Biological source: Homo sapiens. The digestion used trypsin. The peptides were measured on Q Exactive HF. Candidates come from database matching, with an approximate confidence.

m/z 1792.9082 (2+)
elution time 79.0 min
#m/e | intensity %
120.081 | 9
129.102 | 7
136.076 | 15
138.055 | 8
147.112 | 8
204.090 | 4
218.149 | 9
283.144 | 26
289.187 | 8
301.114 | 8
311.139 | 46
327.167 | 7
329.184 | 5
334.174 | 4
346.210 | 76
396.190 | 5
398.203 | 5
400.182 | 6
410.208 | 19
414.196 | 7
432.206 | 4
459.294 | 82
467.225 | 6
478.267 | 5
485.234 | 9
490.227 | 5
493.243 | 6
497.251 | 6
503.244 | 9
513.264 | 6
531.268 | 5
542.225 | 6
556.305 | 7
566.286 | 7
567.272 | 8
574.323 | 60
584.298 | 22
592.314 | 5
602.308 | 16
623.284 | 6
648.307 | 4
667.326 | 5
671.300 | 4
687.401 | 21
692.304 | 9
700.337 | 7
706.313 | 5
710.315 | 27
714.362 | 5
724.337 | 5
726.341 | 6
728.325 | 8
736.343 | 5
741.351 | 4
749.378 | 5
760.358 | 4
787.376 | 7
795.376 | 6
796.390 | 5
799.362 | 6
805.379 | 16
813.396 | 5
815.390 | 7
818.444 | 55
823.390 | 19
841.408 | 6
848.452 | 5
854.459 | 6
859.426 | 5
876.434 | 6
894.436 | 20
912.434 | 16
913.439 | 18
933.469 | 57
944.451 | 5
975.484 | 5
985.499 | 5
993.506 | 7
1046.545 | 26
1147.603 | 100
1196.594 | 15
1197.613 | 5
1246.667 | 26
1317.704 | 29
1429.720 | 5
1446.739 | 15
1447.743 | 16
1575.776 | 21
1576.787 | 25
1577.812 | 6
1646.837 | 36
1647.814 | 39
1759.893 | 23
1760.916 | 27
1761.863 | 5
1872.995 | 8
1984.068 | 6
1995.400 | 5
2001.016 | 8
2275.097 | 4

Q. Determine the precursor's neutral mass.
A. 3583.802 Da, from (m/z − 1.00728) × 2.

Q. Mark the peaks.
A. y1 +K 147.112; y2 +A 218.149; y3 +A 289.187; y4 +G 346.210; y5 +L 459.294; y6 +D 574.323; y7 +L 687.401; y8 +M 818.444; y9 +D 933.469; y10 +L 1046.545; y11 +T 1147.603; y12 +V 1246.667; y13 +A 1317.704; y14 +E 1446.739; y15 +E 1575.776; y16 +A 1646.837; y17 +L 1759.893; y18 +L 1872.995; b2 +YF 311.139; b3 +V 410.208; b7 728.325; b8 +I 841.408; b9 +A 912.434; b12 +VNA 1196.594; y1-H2O 129.102; y4-NH3 329.184; y6-H2O 556.305; y14-NH3 1429.720; b6-H2O 623.284; b7-H2O 710.315; b8-H2O 823.390; b9-H2O 894.436; b10-H2O 993.506; a2 283.144; internal-NAD 301.114; internal-FVS 334.174; internal-VNAD 400.182; imm(F) 120.081; imm(Y) 136.076; b9 iso1 913.439; y14 iso1 1447.743; y15 iso1 1576.787

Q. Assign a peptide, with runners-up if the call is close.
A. YFVSSGSIAVNADSSVQLLAEEAVTLDMLDLGAAK - 99%

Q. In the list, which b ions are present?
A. b2, b3, b7, b8, b9 and b12.